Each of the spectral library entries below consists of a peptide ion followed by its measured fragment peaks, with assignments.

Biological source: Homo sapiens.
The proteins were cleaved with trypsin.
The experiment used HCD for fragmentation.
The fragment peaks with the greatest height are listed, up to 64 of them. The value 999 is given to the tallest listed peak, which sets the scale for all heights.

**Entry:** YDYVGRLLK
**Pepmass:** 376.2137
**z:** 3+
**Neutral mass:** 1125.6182
# m/z | Abund | assignment
107.049 | 17 | 
119.049 | 90 | 
120.081 | 25 | 
129.102 | 76 | y1-H2O
130.065 | 30 | 
130.086 | 86 | y1-NH3
136.076 | 999 | Imm-Y
147.044 | 49 | 
147.113 | 98 | y1
170.060 | 13 | 
191.081 | 14 | 
197.103 | 13 | 
204.135 | 15 | 
206.081 | 13 | 
207.113 | 17 | 
233.092 | 78 | 
235.144 | 86 | internal YV-CO
251.103 | 343 | a2
260.197 | 15 | y2
263.140 | 11 | internal YV
279.098 | 101 | b2
293.706 | 38 | y5 2+
313.200 | 16 | internal VGR
317.219 | 15 | 
337.720 | 12 | 
343.240 | 85 | y6 2+
366.178 | 10 | 
369.147 | 12 | 
412.303 | 11 | 
424.771 | 86 | y7 2+
440.297 | 13 | internal GRLL
458.309 | 44 | 
473.279 | 11 | y8-H2O 2+
476.262 | 10 | internal YVGR
482.285 | 100 | y8 2+
511.373 | 12 | y4-H2O
539.366 | 20 | 
557.378 | 41 | 
568.392 | 20 | 
569.379 | 25 | y5-NH3
586.404 | 250 | y5
591.290 | 24 | 
667.460 | 13 | 
668.448 | 21 | y6-NH3
674.435 | 17 | 
685.473 | 187 | y6
702.428 | 21 | 
704.374 | 28 | 
789.466 | 14 | 
817.457 | 30 | 
$$$$
Posterior probability: 99%

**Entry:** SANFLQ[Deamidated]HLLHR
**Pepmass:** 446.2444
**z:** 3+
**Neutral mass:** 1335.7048
# m/z | Abund | assignment
110.072 | 103 | Imm-H
120.081 | 129 | Imm-F
131.082 | 633 | a2
149.024 | 47 | 
149.046 | 89 | 
158.092 | 14 | y1-NH3
159.077 | 200 | b2
167.056 | 178 | 
168.057 | 51 | 
175.120 | 197 | y1
186.088 | 40 | internal AN
217.098 | 19 | 
223.064 | 32 | 
223.155 | 16 | internal HL-CO
225.044 | 41 | 
226.044 | 32 | 
233.166 | 68 | 
234.125 | 208 | internal NF-CO
245.093 | 17 | 
249.098 | 31 | 
251.152 | 41 | internal HL
262.120 | 97 | internal NF
267.110 | 18 | internal Q[Deamidated]H
273.121 | 14 | b3
312.179 | 155 | y2
324.989 | 14 | 
338.208 | 161 | y5 2+
341.020 | 47 | 
342.019 | 99 | 
343.017 | 43 | 
343.998 | 35 | 
358.177 | 20 | 
359.030 | 606 | 
360.030 | 999 | 
361.028 | 557 | 
375.205 | 77 | internal NFL
380.193 | 53 | internal LQ[Deamidated]H
393.724 | 77 | 
402.729 | 62 | y6 2+
425.264 | 242 | y3
430.090 | 114 | 
459.272 | 124 | y7 2+
464.264 | 14 | 
532.805 | 138 | y8 2+
537.800 | 18 | 
538.352 | 252 | y4
572.801 | 38 | b10-H2O 2+
573.310 | 20 | 
581.314 | 144 | y9-NH3 2+
589.828 | 218 | y9 2+
595.315 | 32 | 
616.834 | 15 | y10-NH3 2+
617.338 | 39 | 
625.347 | 42 | y10 2+
631.338 | 15 | 
641.307 | 19 | 
658.385 | 14 | y5-NH3
675.408 | 290 | y5
754.393 | 32 | 
786.439 | 45 | 
804.450 | 286 | y6
814.438 | 31 | 
867.475 | 15 | 
917.537 | 177 | y7
$$$$
Posterior probability: 99%

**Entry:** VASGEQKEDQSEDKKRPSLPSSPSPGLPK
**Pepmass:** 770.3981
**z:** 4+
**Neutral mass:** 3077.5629
# m/z | Abund | assignment
129.102 | 73 | y1-H2O
136.076 | 131 | 
143.118 | 167 | a2
147.113 | 27 | y1
171.113 | 161 | b2
222.328 | 166 | 
226.155 | 54 | y2-H2O
244.166 | 361 | y2
483.768 | 28 | y10 2+
511.325 | 71 | y5
559.335 | 23 | y16 3+
559.668 | 57 | 
570.343 | 34 | 
669.860 | 21 | 
680.782 | 82 | 
695.409 | 70 | y7
698.450 | 28 | 
698.792 | 185 | 
706.613 | 19 | 
707.059 | 19 | 
708.434 | 109 | 
709.418 | 21 | 
712.720 | 24 | 
716.799 | 459 | 
723.366 | 32 | 
723.617 | 27 | 
725.444 | 57 | 
726.444 | 999 | 
727.870 | 112 | y27 4+
728.121 | 202 | y27 4+ isotope
737.373 | 22 | b20 3+
741.630 | 33 | 
745.631 | 82 | y28 4+
745.883 | 148 | y28 4+ isotope
746.130 | 113 | y28 4+ 2nd isotope
752.796 | 26 | 
765.893 | 29 | parent-H2O 4+
766.146 | 122 | parent-NH3 4+
766.392 | 92 | b21 3+
787.804 | 20 | 
788.808 | 33 | 
805.812 | 19 | 
836.777 | 19 | 
873.454 | 18 | 
879.464 | 30 | 
889.440 | 28 | 
893.417 | 31 | 
896.009 | 30 | y17 2+
908.114 | 86 | b26 3+
936.473 | 20 | 
940.475 | 20 | 
941.146 | 20 | y26 3+
941.487 | 68 | 
944.434 | 66 | b9
945.808 | 78 | b27 3+
946.476 | 72 | 
964.497 | 23 | 
966.528 | 26 | y10
970.159 | 280 | y27 3+
987.398 | 19 | 
993.839 | 85 | y28 3+
1057.028 | 24 | b19 2+
1276.115 | 18 | b24-NH3 2+
2144.251 | 20 | 
$$$$
Posterior probability: 99%

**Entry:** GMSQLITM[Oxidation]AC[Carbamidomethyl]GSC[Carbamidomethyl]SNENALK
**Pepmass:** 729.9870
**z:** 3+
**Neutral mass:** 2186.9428
# m/z | Abund | assignment
101.072 | 123 | Imm-Q
105.066 | 131 | 
110.072 | 141 | 
113.071 | 628 | 
120.081 | 635 | 
129.103 | 638 | y1-H2O
130.087 | 319 | y1-NH3
133.043 | 446 | Imm-C(cam)
136.076 | 427 | 
147.113 | 842 | y1
150.055 | 102 | 
157.098 | 122 | 
161.074 | 538 | a2
183.150 | 322 | 
185.092 | 135 | 
189.069 | 548 | b2
199.181 | 115 | 
201.123 | 236 | 
211.145 | 251 | 
213.124 | 217 | 
214.053 | 405 | 
215.139 | 253 | internal IT
216.098 | 625 | internal SQ
242.151 | 229 | internal QL
249.090 | 601 | internal TM[Oxidation]
260.197 | 257 | y2
320.128 | 319 | internal TM[Oxidation]A
326.208 | 114 | 
329.182 | 308 | internal SQL
386.149 | 114 | b4-H2O
404.162 | 214 | b4
424.221 | 101 | 
445.280 | 247 | y4
489.247 | 101 | a5
508.285 | 109 | 
517.247 | 498 | b5
574.322 | 298 | y5
585.306 | 100 | 
607.354 | 125 | 
620.251 | 133 | y11 2+
630.326 | 241 | b6
688.356 | 302 | y6
720.844 | 103 | 
770.808 | 104 | y14-H2O 2+
775.395 | 610 | y7
779.815 | 124 | y14 2+
780.318 | 262 | 
789.415 | 524 | 
860.432 | 251 | 
861.413 | 106 | 
896.458 | 243 | 
931.466 | 288 | 
931.983 | 122 | 
935.426 | 543 | y8
1022.453 | 347 | y9
1061.492 | 117 | 
1062.466 | 112 | y10-NH3
1079.487 | 999 | y10
1081.475 | 128 | 
1217.622 | 112 | 
1239.511 | 442 | y11
1293.515 | 100 | y12-NH3
1310.546 | 654 | y12
1520.274 | 117 | 
$$$$
Posterior probability: 99%

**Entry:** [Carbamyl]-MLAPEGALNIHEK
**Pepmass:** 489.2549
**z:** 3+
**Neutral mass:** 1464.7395
# m/z | Abund | assignment
110.071 | 149 | Imm-H
120.081 | 129 | 
129.102 | 289 | y1-H2O
130.086 | 91 | y1-NH3
133.086 | 139 | 
136.076 | 237 | 
141.102 | 93 | internal AP-CO
143.118 | 121 | 
147.059 | 166 | a1
147.113 | 222 | y1
169.061 | 94 | internal EG-H2O
169.097 | 100 | internal AP
173.129 | 146 | 
175.119 | 89 | 
187.071 | 175 | internal EG
199.108 | 83 | internal PE-CO
211.144 | 107 | 
227.103 | 121 | internal PE
228.134 | 83 | internal LN
240.134 | 241 | 
258.145 | 91 | y2-H2O
260.143 | 999 | a2
268.129 | 93 | 
276.156 | 121 | y2
284.124 | 122 | internal PEG
288.138 | 408 | b2
317.219 | 106 | 
321.650 | 86 | 
337.151 | 188 | 
355.161 | 257 | internal APEG
359.175 | 456 | b3
374.208 | 129 | 
376.186 | 84 | 
377.216 | 176 | y6 2+
402.243 | 107 | 
408.188 | 135 | 
413.215 | 370 | y3
426.198 | 99 | 
456.227 | 96 | b4
459.280 | 178 | 
464.287 | 137 | 
480.264 | 119 | 
526.299 | 194 | y4
535.324 | 412 | 
536.284 | 85 | 
554.294 | 770 | y10 2+
589.812 | 385 | y11 2+
606.363 | 336 | 
607.358 | 240 | 
623.315 | 111 | y5-NH3
635.389 | 85 | 
640.342 | 695 | y5
642.292 | 414 | b6
651.311 | 96 | 
685.335 | 81 | a7
693.395 | 846 | 
706.427 | 127 | 
713.330 | 434 | b7
753.429 | 404 | y6
764.437 | 105 | 
803.479 | 95 | 
857.492 | 184 | 
881.487 | 347 | y8
1010.530 | 166 | y9
$$$$
Posterior probability: 99%